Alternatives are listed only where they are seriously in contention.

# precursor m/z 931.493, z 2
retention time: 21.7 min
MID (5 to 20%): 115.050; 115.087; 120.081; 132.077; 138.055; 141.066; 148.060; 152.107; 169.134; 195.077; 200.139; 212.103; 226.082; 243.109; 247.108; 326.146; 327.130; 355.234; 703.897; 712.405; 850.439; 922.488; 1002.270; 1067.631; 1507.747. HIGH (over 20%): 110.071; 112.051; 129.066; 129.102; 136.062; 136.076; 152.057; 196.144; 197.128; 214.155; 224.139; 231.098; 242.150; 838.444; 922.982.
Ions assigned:
y1 +E: 148.060
y12: 1507.747
b2 +QL: 242.150
b3 +I: 355.234
b9: 1067.631
b12++ +IEN: 712.405
b2-H2O: 224.139
b12-NH3++: 703.897
a2: 214.155
prec-H2O++: 922.488
prec-NH3++: 922.982
internal AK: 200.139
internal NQ: 243.109
imm(Y): 136.076
Assignment: QLIAKNRKDIENQYE (0.90)
PTMs: none
Calculated mass: 1860.9694 Da
Explained intensity: 43%
Backbone bonds with an ion: 5 of 14
Protein: Keratin, type I cytoskeletal 9 (KRT9, P35527)
Position in protein: 332-346
Organism: Homo sapiens
Precursor neutral mass: 1860.971 Da
Order taken from the database: Q1-L2, A4-D9, I10-N12, Q13-Y14

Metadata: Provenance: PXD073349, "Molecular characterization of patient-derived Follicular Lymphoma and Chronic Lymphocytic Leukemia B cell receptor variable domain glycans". Organism of origin: Homo sapiens. Sample details: material: B cell receptor immunoglobulin (gel band); isotype: IgM. Proteins were digested with Glu-C. Instrument | Orbitrap Exploris 480.